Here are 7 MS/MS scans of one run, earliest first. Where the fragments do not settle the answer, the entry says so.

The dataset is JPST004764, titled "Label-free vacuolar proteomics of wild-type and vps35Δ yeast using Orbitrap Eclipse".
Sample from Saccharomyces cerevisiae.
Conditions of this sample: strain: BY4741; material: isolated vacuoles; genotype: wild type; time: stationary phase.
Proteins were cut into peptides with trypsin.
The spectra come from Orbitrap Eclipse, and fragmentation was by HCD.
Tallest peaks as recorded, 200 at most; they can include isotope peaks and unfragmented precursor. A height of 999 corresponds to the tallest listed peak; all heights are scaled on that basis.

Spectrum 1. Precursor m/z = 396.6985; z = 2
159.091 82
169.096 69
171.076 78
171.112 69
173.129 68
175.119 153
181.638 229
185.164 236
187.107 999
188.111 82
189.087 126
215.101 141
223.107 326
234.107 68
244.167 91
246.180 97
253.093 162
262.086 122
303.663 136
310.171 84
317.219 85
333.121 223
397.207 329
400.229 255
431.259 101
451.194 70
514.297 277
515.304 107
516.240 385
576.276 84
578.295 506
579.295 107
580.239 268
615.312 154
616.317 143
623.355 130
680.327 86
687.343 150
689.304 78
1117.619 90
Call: DVM[Oxidation]NAVK
Conf.: likely, 80%
Annotated peaks: [(187.107, "a2"), (188.111, "a2 13C"), (215.101, "b2"), (246.180, "y2"), (317.219, "y3"), (333.121, "int. M[Oxidation]NA"), (431.259, "y4"), (514.297, "y5-CH4SO"), (515.304, "y5-CH4SO 13C"), (578.295, "y5"), (579.295, "y5 13C")]

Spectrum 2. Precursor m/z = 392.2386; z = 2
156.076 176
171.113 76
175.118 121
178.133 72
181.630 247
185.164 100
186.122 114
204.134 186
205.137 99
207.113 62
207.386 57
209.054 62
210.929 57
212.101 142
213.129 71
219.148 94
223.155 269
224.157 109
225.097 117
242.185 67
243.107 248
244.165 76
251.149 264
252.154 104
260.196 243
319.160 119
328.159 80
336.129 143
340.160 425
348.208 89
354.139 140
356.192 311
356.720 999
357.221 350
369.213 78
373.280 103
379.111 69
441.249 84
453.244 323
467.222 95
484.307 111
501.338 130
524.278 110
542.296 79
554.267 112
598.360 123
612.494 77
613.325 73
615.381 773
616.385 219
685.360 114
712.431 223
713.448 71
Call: APNQILK
Conf.: very likely, 90%
Annotated peaks: [(242.185, "y2-H2O"), (260.196, "y2"), (340.160, "int. PNQ"), (348.208, "y6-NH3^2"), (356.192, "int. NQI"), (356.720, "y6^2"), (357.221, "y6^2 13C"), (373.280, "y3"), (453.244, "int. PNQI"), (484.307, "y4-NH3"), (501.338, "y4"), (524.278, "b5"), (598.360, "y5-NH3"), (615.381, "y5"), (616.385, "y5 13C"), (712.431, "y6")]

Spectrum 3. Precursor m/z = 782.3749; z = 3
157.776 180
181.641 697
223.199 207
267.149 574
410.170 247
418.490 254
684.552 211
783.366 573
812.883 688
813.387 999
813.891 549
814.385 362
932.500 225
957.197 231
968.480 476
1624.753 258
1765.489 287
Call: FFDPTLPASNSSIANENHQQK
Conf.: toss-up, 60%
Annotated peaks: [(267.149, "a2"), (410.170, "b3"), (812.883, "y15^2"), (813.387, "y15^2 13C"), (813.891, "y15^2 13C2"), (968.480, "y18^2"), (1624.753, "y15")]

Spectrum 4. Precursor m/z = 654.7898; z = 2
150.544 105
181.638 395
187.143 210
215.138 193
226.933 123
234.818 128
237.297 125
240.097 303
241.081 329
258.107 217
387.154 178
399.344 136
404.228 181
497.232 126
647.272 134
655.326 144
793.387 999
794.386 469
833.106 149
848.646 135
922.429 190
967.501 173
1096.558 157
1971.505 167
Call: [Acetyl]-SEQEPYEWAK
Conf.: likely, 75%
Annotated peaks: [(241.081, "b2-H2O"), (387.154, "b3"), (404.228, "y3"), (793.387, "y6"), (794.386, "y6 13C"), (922.429, "y7")]

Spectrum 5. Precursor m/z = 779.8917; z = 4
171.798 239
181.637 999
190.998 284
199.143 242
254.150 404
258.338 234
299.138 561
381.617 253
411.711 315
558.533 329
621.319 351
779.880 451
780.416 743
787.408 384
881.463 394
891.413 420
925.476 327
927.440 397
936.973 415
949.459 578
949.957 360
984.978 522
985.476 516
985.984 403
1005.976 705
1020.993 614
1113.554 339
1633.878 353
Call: none found

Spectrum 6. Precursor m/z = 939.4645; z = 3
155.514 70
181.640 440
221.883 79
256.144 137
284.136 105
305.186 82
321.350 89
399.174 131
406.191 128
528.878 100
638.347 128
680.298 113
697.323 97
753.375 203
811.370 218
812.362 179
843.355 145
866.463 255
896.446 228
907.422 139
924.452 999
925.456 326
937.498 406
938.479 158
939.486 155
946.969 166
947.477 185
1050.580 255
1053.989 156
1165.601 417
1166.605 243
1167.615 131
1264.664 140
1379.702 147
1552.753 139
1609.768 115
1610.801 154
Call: no reliable match

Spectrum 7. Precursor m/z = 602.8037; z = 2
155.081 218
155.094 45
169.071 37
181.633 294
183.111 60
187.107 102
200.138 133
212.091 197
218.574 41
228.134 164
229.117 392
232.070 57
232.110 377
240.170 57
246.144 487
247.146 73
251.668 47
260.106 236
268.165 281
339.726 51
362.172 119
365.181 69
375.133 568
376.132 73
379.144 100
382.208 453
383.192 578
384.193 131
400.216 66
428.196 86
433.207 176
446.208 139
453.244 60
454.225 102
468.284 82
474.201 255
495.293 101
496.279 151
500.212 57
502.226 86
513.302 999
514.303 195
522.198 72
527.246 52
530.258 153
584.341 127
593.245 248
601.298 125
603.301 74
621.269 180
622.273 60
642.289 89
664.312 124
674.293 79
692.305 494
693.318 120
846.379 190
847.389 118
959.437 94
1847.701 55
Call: no reliable match